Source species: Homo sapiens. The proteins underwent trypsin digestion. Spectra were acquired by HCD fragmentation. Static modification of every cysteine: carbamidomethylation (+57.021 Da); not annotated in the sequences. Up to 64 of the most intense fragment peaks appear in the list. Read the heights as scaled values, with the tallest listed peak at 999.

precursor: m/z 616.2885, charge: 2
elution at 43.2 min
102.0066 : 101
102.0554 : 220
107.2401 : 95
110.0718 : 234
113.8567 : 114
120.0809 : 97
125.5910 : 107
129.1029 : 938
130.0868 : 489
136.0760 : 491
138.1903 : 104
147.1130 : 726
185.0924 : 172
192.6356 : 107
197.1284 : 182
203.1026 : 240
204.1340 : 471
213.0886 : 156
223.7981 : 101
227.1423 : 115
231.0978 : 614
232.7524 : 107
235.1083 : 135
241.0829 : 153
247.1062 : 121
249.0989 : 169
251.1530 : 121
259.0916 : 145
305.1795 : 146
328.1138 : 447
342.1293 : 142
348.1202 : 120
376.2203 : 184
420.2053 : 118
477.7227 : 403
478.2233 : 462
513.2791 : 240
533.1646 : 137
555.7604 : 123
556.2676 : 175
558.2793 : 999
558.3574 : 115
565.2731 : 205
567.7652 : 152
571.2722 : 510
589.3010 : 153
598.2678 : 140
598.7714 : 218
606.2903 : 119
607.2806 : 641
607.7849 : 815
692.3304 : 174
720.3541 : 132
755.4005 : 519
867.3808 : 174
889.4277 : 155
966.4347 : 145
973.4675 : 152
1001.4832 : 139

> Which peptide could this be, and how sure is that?
EESMEIHATGK
Probability correct: 99%
Competing matches: nothing close

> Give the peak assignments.
147.1130 [y1], 204.1340 [y2], 305.1795 [y3], 376.2203 [y4], 513.2791 [y5], 755.4005 [y7], 973.4675 [y9], 259.0916 [b2], 129.1029 [y1-H2O], 130.0868 [y1-NH3], 241.0829 [b2-H2O], 328.1138 [b3-H2O], 102.0554 [a1], 231.0978 [a2], 607.2806 [p-H2O 2+], 348.1202 [ESM internal], 110.0718 [imm(H)], 607.7849 [p-H2O 2+ M+1]

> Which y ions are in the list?
y1, y2, y3, y4, y5, y7 and y9.

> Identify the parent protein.
Chromodomain-helicase-DNA-binding protein 7 (CHD7, Q9P2D1), residues 1880 to 1890.

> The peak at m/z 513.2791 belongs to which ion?
m/z 513.2791, ion y5, the last 5 residues (HATGK), charge 1+.

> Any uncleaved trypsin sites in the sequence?
There are none.